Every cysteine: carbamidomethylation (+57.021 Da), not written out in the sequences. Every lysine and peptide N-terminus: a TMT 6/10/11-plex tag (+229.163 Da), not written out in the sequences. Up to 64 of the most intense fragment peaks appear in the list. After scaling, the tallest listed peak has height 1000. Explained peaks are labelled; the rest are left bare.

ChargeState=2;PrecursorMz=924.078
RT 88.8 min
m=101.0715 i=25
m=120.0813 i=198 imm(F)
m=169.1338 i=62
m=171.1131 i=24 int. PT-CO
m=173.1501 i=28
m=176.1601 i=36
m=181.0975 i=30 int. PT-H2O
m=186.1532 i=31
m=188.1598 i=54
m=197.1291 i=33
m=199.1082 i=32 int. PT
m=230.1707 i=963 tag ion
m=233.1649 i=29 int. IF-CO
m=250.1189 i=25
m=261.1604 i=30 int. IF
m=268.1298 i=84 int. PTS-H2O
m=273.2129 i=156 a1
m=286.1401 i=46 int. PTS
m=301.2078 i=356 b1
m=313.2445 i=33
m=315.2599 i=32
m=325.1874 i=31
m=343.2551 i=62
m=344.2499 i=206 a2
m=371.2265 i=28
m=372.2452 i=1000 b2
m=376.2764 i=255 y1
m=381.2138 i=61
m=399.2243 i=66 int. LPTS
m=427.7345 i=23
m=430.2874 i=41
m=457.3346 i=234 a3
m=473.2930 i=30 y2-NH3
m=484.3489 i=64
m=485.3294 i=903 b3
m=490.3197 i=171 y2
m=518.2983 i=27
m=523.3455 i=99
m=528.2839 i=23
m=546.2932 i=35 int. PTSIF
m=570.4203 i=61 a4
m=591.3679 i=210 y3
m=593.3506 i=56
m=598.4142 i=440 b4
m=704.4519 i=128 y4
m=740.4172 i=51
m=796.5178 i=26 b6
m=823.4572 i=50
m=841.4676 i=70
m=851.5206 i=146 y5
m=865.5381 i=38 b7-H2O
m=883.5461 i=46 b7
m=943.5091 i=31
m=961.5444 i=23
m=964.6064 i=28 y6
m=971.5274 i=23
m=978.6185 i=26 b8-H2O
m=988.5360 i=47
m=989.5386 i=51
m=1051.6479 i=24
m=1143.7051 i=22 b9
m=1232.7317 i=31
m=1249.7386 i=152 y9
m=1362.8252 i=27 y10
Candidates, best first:
  AAILPTSIFLTNK (firm, 99%)
PTMs: only the fixed ones; Formula: C81[13C]8H149N17[15N]2O22; Intensity explained: 83%; Backbone bonds with an ion: 11 of 12; Protein match: Protein arginine N-methyltransferase 5 (Prmt5, Q8CIG8); Organism: Mus musculus; Observed mass: 1846.141 Da; Order not shown by the fragments: P5-T6

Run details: organism=Mus musculus. Experimental condition: material: skeletal muscle. Enzymatic digestion was performed using trypsin. The measurements were made on Q Exactive HF.